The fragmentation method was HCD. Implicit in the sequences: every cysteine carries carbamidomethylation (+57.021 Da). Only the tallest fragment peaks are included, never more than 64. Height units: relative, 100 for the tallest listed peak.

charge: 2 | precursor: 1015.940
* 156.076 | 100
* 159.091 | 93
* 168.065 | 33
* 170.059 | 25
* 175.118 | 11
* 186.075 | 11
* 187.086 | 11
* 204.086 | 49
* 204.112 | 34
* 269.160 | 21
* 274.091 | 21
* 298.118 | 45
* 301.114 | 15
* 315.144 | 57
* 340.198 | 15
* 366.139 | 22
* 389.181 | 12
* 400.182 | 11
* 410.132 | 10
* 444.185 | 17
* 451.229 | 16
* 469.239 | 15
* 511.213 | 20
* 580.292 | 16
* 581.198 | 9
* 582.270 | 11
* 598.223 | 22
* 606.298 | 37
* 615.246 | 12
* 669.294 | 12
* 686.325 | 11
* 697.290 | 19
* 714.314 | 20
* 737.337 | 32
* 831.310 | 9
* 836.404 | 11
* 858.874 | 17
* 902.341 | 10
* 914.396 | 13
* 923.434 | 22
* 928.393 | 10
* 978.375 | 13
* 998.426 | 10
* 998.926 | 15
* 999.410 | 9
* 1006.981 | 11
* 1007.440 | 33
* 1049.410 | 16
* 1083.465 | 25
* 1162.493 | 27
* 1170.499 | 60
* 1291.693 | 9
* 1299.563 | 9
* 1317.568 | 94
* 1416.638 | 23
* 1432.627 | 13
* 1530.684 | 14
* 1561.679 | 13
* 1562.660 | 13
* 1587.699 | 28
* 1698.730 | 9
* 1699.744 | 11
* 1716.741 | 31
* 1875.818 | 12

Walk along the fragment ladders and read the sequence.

The 2+ precursor at m/z 1015.940 corresponds to a neutral mass of 2029.865 Da.

The y ladder begins at 19.018 (water plus a proton) and is read from the C-terminus:
y1 156.076: +137.058 = H
y2 269.160: +113.084 = L/I
y3 340.198: +71.038 = A
y4 469.239: +129.041 = E
y5 606.298: +137.059 = H
y6 737.337: +131.039 = M
y7 836.404: +99.067 = V
y8 923.434: +87.030 = S
y9 1083.465: +160.031 = C(+57.02)
y10 1170.499: +87.034 = S
y11 1317.568: +147.069 = F
y12 1416.638: +99.070 = V
y13 1530.684: +114.046 = N
y14 1587.699: +57.015 = G
y15 1716.741: +129.042 = E
Gap from the last y ion to MH+: 314.13 = maybe Q + W; order not shown

b fragments, read from the N-terminus, starting with one proton (1.007):
b2 315.144: +314.137 = maybe Q + W; order not shown
b3 444.185: +129.041 = E
b5 615.246: +171.061 = maybe G + N; order not shown
b6 714.314: +99.068 = V
b 1562.660: +848.346 = a gap (residues unknown)
b 1875.818: +313.158 = a gap (residues unknown)
How far from the last b ion to MH+ minus water? 137.04 = H

Partial sequence: <314.137>EGNVFSCSVMHEALH. Leu and Ile weigh the same, so both are written L.

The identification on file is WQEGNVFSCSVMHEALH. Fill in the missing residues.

Gap 314.137 -> WQ (314.138)
The peptide's calculated mass is 2029.877 Da.

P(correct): 0.90
Fragment annotation: {"156.076": "y1", "1317.568": "y11", "159.091": "W immonium", "1170.499": "y10", "315.144": "b2", "298.118": "b2-NH3", "606.298": "y5", "737.337": "y6", "1716.741": "y15", "1587.699": "y14", "1083.465": "y9", "1416.638": "y12", "598.223": "b5-NH3", "923.434": "y8", "269.160": "y2", "714.314": "b6", "697.290": "b6-NH3", "444.185": "b3", "858.874": "y15++", "451.229": "y4-H2O", "340.198": "y3", "469.239": "y4", "301.114": "int(EGN)", "1530.684": "y13", "1562.660": "b13", "914.396": "y16-NH3++", "1875.818": "b16", "615.246": "b5", "686.325": "a6", "1699.744": "y15-H2O 13C", "836.404": "y7", "400.182": "int(EGNV)", "1299.563": "y11-H2O", "1698.730": "y15-H2O"}